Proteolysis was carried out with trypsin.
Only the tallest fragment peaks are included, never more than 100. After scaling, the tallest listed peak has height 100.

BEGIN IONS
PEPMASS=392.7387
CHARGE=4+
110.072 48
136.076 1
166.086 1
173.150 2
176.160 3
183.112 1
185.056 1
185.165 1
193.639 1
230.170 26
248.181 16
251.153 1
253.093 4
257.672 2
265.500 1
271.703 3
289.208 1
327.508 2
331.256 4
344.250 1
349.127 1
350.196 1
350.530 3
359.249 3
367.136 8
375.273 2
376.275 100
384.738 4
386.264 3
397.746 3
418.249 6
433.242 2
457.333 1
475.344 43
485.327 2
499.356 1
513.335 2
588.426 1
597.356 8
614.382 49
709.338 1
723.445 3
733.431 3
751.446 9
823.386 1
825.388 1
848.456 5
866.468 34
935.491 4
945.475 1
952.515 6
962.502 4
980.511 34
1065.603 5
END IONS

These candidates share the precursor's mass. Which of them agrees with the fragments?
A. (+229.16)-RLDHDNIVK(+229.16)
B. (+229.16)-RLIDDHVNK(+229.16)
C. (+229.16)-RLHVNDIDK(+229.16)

It's A: (+229.16)-RLDHDNIVK(+229.16).

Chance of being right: 99%
Annotation: 110.072: Imm-H | 193.639: b1 2+ | 230.170: tag ion | 251.153: b4 3+ | 253.093: internal-DH | 327.508: b6 3+ | 359.249: y1-NH3 | 367.136: internal-HDN | 376.275: y1 | 457.333: y2-H2O | 475.344: y2 | 499.356: b2 | 588.426: y3 | 597.356: b3-NH3 | 614.382: b3 | 723.445: a4 | 733.431: b4-H2O | 751.446: b4 | 848.456: b5-H2O | 866.468: b5 | 952.515: a6 | 962.502: b6-H2O | 980.511: b6